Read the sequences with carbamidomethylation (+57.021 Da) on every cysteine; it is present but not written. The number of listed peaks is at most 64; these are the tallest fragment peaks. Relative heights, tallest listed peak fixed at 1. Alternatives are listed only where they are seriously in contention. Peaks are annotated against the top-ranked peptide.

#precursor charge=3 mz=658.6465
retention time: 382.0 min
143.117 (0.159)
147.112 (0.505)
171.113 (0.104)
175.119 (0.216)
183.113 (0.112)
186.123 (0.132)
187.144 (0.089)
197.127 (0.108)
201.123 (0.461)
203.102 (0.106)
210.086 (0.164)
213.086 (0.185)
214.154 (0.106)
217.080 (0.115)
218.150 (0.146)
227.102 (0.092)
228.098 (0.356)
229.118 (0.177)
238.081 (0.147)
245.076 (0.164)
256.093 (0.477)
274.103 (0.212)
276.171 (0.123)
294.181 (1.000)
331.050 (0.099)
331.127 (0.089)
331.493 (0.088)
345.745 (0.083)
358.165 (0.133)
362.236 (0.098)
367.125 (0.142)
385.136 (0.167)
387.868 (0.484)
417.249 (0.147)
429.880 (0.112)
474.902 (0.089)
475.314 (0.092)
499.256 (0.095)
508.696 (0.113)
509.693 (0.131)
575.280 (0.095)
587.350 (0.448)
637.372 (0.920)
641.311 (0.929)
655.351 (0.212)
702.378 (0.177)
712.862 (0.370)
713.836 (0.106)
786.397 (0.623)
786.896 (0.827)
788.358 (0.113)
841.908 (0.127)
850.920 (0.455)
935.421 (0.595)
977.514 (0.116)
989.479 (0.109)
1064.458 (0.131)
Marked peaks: {"147.112": "y1 +K", "294.181": "y2 +F", "197.127": "y3++ +V", "637.372": "y5 +PF", "655.351": "y12++", "712.862": "y13++ +D", "786.397": "y14++ +F", "850.920": "y15++ +E", "274.103": "b3 +DGT", "276.171": "y2-H2O", "841.908": "y15-H2O++", "256.093": "b3-H2O", "385.136": "b4-H2O", "786.896": "y14++ iso1"}
Putative peptide: DGTEFDSSIGRGDPFVFK
Estimated probability: 0.90
Lower-ranked matches: none
Modifications: none; Molecular formula: C88H128N22O30; Calculated monoisotopic mass: 1972.9167 Da; Precursor mass error: +0.5 ppm; Bonds covered: 8 of 17; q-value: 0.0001; From protein: peptidylprolyl isomerase (TRIADDRAFT_63310, B3S0R8); Residues: 62-79; Observed mass: 1972.918 Da

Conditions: The material is from Trichoplax sp. H2. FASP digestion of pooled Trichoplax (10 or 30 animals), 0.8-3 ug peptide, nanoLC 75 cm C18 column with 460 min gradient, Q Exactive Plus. The sample: material: whole animals. The peptides result from digestion with trypsin. Fragmented using HCD.